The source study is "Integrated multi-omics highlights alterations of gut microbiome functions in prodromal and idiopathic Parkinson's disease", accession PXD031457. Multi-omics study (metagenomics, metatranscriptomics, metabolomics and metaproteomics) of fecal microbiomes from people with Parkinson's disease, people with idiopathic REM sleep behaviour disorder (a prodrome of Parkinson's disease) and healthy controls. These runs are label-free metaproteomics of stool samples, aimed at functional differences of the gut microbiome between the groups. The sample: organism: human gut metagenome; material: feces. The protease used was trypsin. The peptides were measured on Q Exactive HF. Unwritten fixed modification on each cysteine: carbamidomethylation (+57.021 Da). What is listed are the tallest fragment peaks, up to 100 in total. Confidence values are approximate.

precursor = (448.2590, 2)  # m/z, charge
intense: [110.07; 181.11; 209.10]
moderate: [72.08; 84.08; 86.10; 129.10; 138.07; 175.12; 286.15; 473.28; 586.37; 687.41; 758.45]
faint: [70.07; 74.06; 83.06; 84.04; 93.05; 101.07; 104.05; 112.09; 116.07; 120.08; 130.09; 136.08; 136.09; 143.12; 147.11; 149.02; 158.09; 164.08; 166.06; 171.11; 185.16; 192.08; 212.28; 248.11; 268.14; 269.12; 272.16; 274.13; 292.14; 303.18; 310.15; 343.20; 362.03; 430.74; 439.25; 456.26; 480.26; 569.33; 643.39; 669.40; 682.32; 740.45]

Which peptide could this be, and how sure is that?
1. HATLGIQR	near certain

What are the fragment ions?
imm. T 74.06, imm. Q-NH3 84.04, imm. L/I 86.10, imm. Q 101.07, imm. H 110.07, imm. R-NH3 112.09, internal LG-CO 143.12, y1-NH3 158.09, internal LG 171.11, y1 175.12, a2 181.11, b2 209.10, internal TLG 272.16, y2-NH3 286.15, b3-H2O 292.14, y2 303.18, b3 310.15, internal ATLG 343.20, precursor-H2O 2+ 439.25, y4-NH3 456.26, y4 473.28, b5 480.26, y5 586.37, y6-H2O 669.40, y6 687.41, y7-H2O 740.45, y7 758.45

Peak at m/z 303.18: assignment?
At m/z 303.18 the ion is y2, which denotes the last 2 residues (QR), charge 1+.

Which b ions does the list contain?
b2, b3 and b5.

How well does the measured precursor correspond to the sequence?
Error -0.1 ppm vs. calculated m/z 448.2591.